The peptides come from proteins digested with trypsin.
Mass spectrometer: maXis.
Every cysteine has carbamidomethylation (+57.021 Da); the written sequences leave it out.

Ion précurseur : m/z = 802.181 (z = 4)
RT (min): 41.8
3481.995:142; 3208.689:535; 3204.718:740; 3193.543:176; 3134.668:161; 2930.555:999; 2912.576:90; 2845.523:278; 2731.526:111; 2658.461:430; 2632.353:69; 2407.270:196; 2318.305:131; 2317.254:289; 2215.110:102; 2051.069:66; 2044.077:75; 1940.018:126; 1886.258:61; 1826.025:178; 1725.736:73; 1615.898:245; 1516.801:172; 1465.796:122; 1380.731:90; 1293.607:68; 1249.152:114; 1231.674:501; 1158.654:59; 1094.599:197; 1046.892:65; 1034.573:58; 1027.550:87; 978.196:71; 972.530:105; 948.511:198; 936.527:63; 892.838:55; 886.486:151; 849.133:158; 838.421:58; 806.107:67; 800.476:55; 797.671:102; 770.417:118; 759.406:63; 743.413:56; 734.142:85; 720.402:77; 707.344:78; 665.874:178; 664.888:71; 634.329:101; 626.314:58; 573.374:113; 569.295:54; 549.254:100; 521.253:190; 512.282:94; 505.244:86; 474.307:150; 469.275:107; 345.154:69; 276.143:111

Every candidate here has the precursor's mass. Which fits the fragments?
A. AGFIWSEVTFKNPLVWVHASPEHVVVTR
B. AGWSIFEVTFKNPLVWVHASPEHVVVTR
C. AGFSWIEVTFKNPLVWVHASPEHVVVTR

C, namely AGFSWIEVTFKNPLVWVHASPEHVVVTR.

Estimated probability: 99%
Explained peaks:
474.307 → y4
573.374 → y5
936.527 → y8
512.282 → y9^2
1094.599 → y10
1231.674 → y11
665.874 → y12^2
1516.801 → y13
1615.898 → y14
1826.025 → y16
1940.018 → y17
1034.573 → y18^2
1158.654 → y20^2
886.486 → y23^3
948.511 → y24^3
3134.668 → y27
549.254 → b5
2930.555 → b26
1465.796 → b26^2
345.154 → b4-18
2912.576 → b26-18
521.253 → a5
797.671 → p-18^4